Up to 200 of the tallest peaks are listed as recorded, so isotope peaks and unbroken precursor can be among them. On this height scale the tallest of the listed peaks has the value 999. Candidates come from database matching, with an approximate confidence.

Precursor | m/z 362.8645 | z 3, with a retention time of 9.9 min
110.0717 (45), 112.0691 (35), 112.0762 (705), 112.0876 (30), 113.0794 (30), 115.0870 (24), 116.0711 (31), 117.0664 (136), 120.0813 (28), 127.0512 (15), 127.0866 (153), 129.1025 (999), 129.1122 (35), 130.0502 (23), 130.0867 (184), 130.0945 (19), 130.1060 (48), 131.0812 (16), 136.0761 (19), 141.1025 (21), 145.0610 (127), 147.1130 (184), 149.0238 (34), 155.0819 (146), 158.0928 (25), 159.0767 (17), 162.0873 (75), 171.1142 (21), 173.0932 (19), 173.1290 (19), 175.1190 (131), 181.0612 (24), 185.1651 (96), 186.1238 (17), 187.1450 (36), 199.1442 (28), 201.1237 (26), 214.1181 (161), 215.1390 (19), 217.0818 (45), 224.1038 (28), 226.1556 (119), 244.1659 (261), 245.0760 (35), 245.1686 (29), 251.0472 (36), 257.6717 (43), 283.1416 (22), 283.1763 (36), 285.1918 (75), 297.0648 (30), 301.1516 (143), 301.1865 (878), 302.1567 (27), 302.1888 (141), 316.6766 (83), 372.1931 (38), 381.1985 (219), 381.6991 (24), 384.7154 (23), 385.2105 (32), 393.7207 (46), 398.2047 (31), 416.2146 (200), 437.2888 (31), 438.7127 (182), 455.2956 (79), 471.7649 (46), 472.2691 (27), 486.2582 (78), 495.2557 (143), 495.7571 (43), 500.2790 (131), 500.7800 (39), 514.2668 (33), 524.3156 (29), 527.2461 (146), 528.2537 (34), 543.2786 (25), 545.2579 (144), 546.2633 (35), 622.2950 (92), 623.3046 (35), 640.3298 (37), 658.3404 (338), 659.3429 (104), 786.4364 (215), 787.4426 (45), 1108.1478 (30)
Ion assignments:
y1	147.1130
y2	244.1659
y3	301.1865
y4	416.2146
y5	545.2579
y6	658.3404
y7	786.4364
y7++	393.7207
y8++	471.7649
y9++	500.2790
b2	145.0610
b3	301.1516
y1-H2O	129.1025
y1-NH3	130.0867
y2-H2O	226.1556
y3-H2O	283.1763
y4-H2O	398.2047
y5-H2O	527.2461
y6-H2O	640.3298
y7-H2O++	384.7154
y7-NH3++	385.2105
b2-H2O	127.0512
b3-H2O	283.1416
b5-H2O	524.3156
a2	117.0664
internal-GP-CO	127.0866
internal-GP	155.0819
internal-GK(+27.99)-CO	186.1238
internal-GK(+27.99)	214.1181
internal-ED-CO	217.0818
internal-ED	245.0760
internal-K(+27.99)K	285.1918
internal-GK(+27.99)KL	455.2956
internal-KLED	486.2582
y2 iso1	245.1686
b3 iso1	302.1567
y3 iso1	302.1888
y8++ iso1	472.2691
y9++ iso1	500.7800
y5-H2O iso1	528.2537
y5 iso1	546.2633
y6 iso1	659.3429
y7 iso1	787.4426
Assignment: SGK(+27.99)KLEDGPK
Confidence in the match: good, 90%
Also possible: none close
PTMs: formylation on K3
Precursor error: -0.0 ppm
Matched intensity: 67%
Bonds covered: 9 of 9
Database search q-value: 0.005
Observed mass: 1085.572 Da
Stretches of unproven order: none

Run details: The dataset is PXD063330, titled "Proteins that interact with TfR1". Taxonomy: Homo sapiens. The study investigates noncanonical nuclear functions of transferrin receptor 1 (TfR1), including its interaction with p53 and regulation of nucleotide excision repair genes. To find TfR1 interaction partners, cells stably expressing Flag-tagged TfR1 were subjected to anti-Flag immunoprecipitation, and co-precipitated proteins were identified by LC-MS/MS. Protease used: trypsin. Fragment spectra were generated by HCD and measured on Q Exactive.